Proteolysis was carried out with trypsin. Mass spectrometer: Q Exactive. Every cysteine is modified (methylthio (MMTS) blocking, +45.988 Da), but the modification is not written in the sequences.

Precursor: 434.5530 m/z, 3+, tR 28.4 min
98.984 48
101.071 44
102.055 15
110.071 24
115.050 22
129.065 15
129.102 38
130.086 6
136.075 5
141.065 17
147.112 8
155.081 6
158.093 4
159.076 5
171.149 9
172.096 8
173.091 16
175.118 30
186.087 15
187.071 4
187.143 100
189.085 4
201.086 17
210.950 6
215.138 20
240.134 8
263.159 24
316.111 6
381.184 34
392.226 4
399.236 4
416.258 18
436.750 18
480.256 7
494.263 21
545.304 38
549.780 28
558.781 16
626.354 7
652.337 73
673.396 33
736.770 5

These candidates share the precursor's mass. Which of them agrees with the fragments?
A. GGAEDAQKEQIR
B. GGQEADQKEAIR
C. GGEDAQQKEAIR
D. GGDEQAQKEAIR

Best fit: A
How many b and y ions does each candidate match? 9 for A, 2 for B, 3 for C and 2 for D.

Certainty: 0.99
Explained peaks:
| m/z | ion |
|---|---|
| 101.071 | Imm-Q |
| 545.304 | y4 |
| 673.396 | y5 |
| 175.118 | y1 |
| 549.780 | y9-H2O++ |
| 115.050 | b2 |
| 494.263 | y8++ |
| 436.750 | y7++ |
| 416.258 | y3 |
| 558.781 | y9++ |
| 102.055 | Imm-E |
| 186.087 | b3 |
| 316.111 | AED internal |
| 399.236 | y3-NH3 |
| 392.226 | y6-H2O++ |
| 158.093 | a3 |